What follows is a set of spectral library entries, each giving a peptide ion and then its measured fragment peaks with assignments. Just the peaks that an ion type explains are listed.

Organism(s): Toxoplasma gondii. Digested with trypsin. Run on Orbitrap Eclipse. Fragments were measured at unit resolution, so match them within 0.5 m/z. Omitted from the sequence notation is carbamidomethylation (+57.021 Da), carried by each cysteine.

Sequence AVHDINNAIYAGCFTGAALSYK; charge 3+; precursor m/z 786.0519
120.02	279	imm F
129.12	340	y1-H2O
136.11	999	imm Y
143.11	353	a2
147.12	215	y1
171.19	360	b2
310.40	216	y2
382.80	246	b7^2
397.35	305	y3
418.28	369	b8^2
475.12	358	b9^2
510.33	227	y4
581.47	188	y5
650.44	231	b6
652.41	212	y6
709.47	492	y7
764.45	590	b7
810.38	586	y8
835.55	548	b8
836.48	369	b8+i
948.62	604	b9
949.45	340	b9+i
957.64	392	y9
958.66	194	y9+i
1094.01	318	y20^2
1174.73	408	y11
1175.67	231	y11+i
1245.72	218	y12
1408.81	229	y13
Confidence in the match: very strong, 99%

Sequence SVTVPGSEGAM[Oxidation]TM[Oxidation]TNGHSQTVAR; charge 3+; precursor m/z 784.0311
159.12	168	a2
175.19	44	y1
187.17	150	b2
246.21	42	y2
270.23	433	b3-H2O
288.23	249	b3
369.24	243	b4-H2O
370.22	38	b4-H2O+i
387.24	41	b4
446.37	33	y4
574.47	23	y5
628.25	44	b7
649.69	112	y19-H2O^3 or y19-NH3^3
655.61	505	y19^3
660.17	22	y12^2
661.51	98	y6
662.45	36	y6+i
733.60	41	y13^2
797.68	87	y15^2
855.59	50	y8
856.59	24	y8+i
905.74	65	y17^2
933.87	67	y18^2
969.58	39	y9
970.63	22	y9+i
973.77	148	y19-H2O^2
982.82	999	y19^2
1032.19	24	y20^2
1070.67	46	y10
1071.64	30	y10+i
1318.73	31	y12
1319.71	17	y12+i
Confidence in the match: very strong, 99%

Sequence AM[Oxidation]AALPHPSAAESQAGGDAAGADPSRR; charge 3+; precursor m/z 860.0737
175.10	54	y1
219.11	93	b2
258.32	414	y4^2
290.09	100	b3
361.16	142	b4
362.18	43	b4+i
456.23	56	b5-H2O
474.30	56	b5
515.40	221	y4
516.34	80	y4+i
625.41	455	b13^2
702.57	84	y22^3
708.42	115	b7 or y15^2
812.43	45	y8-NH3
900.52	61	y9
936.29	579	y20^2
1004.80	107	y21^2
1044.36	95	y22-H2O^2 or y22-NH3^2
1053.35	999	y22^2
1109.99	111	y23^2
1145.20	52	y24^2
1181.01	129	y25^2
Confidence in the match: very strong, 99%

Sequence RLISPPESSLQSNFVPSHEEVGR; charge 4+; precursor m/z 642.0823
120.05	90	imm F
232.13	45	y2
270.31	113	b2
284.29	108	b5^2
363.82	86	y6^2
383.35	133	b3
397.33	93	b7^2
452.44	211	b4-H2O
453.34	87	b4-H2O+i
455.86	474	y8^2
460.22	117	y4
470.30	394	b4
471.33	139	b4+i
505.43	200	y9^2
589.47	84	y5
679.55	245	y12^2
726.24	97	y6
743.59	166	y13^2
793.53	162	b7
794.51	105	b7+i
813.48	87	y7
880.55	86	b8
881.59	40	b8+i
910.57	999	y8
911.54	495	y8+i
949.57	199	b9-H2O
967.62	185	b9
968.61	111	b9+i
1009.55	102	y9
1010.62	69	y9+i
1080.76	99	b10
1081.70	45	b10+i
1156.67	43	y10
Confidence in the match: very strong, 99%

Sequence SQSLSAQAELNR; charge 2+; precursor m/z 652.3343
175.07	171	y1
198.12	57	b2-H2O
199.05	114	b2-NH3
216.15	628	b2
285.10	389	b3-H2O
289.22	124	y2
303.12	336	b3
398.25	125	b4-H2O
402.26	195	y3
513.34	69	y4-H2O
531.21	229	y4
556.29	61	b6-H2O
602.45	374	y5
603.37	97	y5+i
713.45	102	y6-NH3
730.43	329	y6
731.35	91	y6+i
801.51	345	y7
802.49	181	y7+i
871.51	55	y8-NH3
888.54	999	y8
889.59	419	y8+i
1001.68	353	y9
1002.61	113	y9+i
1071.66	49	y10-NH3
1088.66	868	y10
1089.67	556	y10+i
Confidence in the match: very strong, 99%